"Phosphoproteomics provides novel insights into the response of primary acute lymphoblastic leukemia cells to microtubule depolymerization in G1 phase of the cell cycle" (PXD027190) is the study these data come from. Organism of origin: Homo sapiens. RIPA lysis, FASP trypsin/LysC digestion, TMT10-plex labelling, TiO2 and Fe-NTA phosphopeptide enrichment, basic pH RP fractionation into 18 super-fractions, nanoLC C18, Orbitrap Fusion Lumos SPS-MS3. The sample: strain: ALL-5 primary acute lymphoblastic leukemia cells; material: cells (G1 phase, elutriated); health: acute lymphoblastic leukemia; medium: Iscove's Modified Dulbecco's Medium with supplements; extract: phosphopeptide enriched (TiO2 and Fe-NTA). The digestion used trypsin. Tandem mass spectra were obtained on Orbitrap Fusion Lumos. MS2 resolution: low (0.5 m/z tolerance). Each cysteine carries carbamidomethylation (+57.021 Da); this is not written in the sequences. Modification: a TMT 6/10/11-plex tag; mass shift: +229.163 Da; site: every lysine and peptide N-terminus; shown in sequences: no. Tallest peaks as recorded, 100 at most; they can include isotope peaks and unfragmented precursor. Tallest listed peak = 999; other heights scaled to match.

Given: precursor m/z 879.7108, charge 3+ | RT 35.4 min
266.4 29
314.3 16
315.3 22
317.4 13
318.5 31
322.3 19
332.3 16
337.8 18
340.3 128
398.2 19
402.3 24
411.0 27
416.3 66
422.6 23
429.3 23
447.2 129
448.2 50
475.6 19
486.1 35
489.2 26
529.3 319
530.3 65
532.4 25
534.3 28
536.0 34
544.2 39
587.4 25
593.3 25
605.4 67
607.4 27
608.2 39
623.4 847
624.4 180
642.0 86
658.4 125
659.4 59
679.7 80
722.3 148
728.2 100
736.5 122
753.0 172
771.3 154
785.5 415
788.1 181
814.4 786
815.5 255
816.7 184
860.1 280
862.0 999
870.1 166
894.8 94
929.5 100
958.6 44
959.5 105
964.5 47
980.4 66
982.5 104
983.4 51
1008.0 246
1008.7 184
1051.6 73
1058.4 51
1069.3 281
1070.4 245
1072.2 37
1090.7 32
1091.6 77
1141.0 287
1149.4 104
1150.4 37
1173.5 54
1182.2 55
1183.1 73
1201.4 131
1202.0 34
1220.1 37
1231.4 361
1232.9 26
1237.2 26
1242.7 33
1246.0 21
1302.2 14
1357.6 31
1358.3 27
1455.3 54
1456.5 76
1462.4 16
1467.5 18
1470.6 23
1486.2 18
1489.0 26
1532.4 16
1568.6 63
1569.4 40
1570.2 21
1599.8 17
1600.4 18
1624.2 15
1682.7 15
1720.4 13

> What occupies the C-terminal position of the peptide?
Residue: alanine (A).

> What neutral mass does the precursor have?
It is 2636.111 Da, since (m/z − 1.00728) × 3 gives that value.

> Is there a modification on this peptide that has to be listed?
Yes, specifically phosphorylation on S10.

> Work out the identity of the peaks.
340.3 is y3, 623.4 is y6, 982.5 is y9, 1069.3 is y10, 416.3 is b2, 529.3 is b3, 658.4 is b4, 814.4 is b6, 929.5 is b7, 1058.4 is b8, 1173.5 is b9, 728.2 is b11(2+), 1568.6 is b12, 1008.0 is b16(2+), 1149.4 is b19(2+), 1231.4 is b20(2+), 964.5 is y9-H2O, 1242.7 is b10-H3PO4, 1357.6 is b11-H3PO4, 679.7 is b11-H3PO4(2+), 1470.6 is b12-H3PO4, 894.8 is b15-H3PO4(2+), 1182.2 is b20-H3PO4(2+), 1141.0 is b19-H2O(2+) or b19-NH3(2+), 530.3 is b3 iso1, 624.4 is y6 iso1, 659.4 is b4 iso1, 815.5 is b6 iso1, 983.4 is y9 iso1

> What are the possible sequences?
SVIEGVDEDS(+79.97)DISDDEPSVYSA (95%)

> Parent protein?
Lysosomal cobalamin transport escort protein LMBD1 (LMBRD1, Q9NUN5), residues 519 to 540.

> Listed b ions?
b2, b3, b4, b6, b7, b8, b9, b11, b12, b16, b19 and b20.

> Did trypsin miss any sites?
None.

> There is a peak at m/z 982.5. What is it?
You are looking at y9 at m/z 982.5, which corresponds to the last 9 residues (DDEPSVYSA), charge 1+.